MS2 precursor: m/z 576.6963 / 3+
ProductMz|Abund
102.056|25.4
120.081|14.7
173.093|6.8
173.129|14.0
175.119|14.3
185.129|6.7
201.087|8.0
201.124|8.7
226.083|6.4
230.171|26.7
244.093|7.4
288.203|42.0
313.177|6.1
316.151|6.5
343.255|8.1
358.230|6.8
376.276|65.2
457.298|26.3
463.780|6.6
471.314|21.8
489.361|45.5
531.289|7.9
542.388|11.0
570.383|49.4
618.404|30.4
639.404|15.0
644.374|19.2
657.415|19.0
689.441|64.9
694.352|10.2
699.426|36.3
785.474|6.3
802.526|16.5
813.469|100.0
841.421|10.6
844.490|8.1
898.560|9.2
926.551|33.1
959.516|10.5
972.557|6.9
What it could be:
1. [TMT6plex]-LNIENIIAEIK[TMT6plex] | near certain, 99%
Modifications: a TMT 6/10/11-plex tag on the N-terminus and a TMT 6/10/11-plex tag on K11 | Monoisotopic mass: 1727.0599 Da | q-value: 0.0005 | Precursor neutral mass: 1727.067 Da | Termini: one end was not made by the enzyme | Residues whose order the peaks leave open: none
Fragment ions: immonium E = 102.06, int. AE-CO = 173.09, int. IA = 185.13, int. AE = 201.09, int. EN-H2O = 226.08, intact tag = 230.17, int. EN = 244.09, b1 = 343.26, y1 = 376.28, b2 = 457.30, y2 = 489.36, a3 = 542.39, b3 = 570.38, y3 = 618.40, y4 = 689.44, b4 = 699.43, a5 = 785.47, y5 = 802.53, b5 = 813.47, a6 = 898.56, b6 = 926.55

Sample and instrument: Peptides were generated by digestion with trypsin. The instrument was Q Exactive, and the fragmentation method was HCD.